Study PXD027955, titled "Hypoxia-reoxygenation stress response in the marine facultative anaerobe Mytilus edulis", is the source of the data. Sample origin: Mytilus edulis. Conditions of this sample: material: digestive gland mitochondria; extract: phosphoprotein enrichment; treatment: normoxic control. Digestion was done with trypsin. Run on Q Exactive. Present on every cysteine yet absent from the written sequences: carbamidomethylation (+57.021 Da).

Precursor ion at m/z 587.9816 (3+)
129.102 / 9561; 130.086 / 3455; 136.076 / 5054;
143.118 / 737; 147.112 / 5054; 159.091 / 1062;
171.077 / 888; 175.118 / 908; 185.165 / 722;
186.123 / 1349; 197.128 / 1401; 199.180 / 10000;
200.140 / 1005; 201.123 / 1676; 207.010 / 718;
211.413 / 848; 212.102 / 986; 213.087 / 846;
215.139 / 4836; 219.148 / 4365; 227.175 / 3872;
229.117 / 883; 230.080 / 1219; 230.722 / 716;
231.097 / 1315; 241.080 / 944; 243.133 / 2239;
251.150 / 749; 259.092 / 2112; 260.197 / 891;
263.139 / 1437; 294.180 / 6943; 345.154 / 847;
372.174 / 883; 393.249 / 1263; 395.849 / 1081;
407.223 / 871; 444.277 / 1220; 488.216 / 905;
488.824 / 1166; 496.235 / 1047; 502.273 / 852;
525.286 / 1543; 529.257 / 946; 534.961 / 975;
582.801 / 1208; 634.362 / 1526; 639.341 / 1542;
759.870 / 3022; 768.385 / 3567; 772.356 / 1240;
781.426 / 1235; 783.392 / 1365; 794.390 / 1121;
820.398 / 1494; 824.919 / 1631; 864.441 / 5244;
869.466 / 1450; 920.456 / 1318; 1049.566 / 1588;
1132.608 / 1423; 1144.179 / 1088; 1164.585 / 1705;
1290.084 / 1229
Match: LLEELDGKDLNEVFK
Assignment confidence: very strong
Other contenders: nothing close
Elemental formula: C79H128N18O27 | Error: +1.9 ppm | Share of listed intensity explained: 62% | Cleavages seen: 9 of 14 | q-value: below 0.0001 | Organism: Mytilus edulis | Measured neutral mass: 1760.923 Da | Order not shown by the fragments: G7-K8, D9-E12
Peak identities:
129.10 → y1-H2O
130.09 → y1-NH3
147.11 → y1
186.12 → internal GK
197.13 → y3++
199.18 → a2
201.12 → internal LD-CO
215.14 → internal LE-CO
227.18 → b2
229.12 → internal LD
231.10 → internal EE-CO
241.08 → internal EE-H2O
243.13 → internal LE
259.09 → internal EE
294.18 → y2
372.17 → internal LEE
393.25 → y3
525.29 → y9++
582.80 → y10++
639.34 → y11++
759.87 → y13-NH3++
768.39 → y13++
824.92 → y14++
864.44 → y7
1049.57 → y9
1164.59 → y10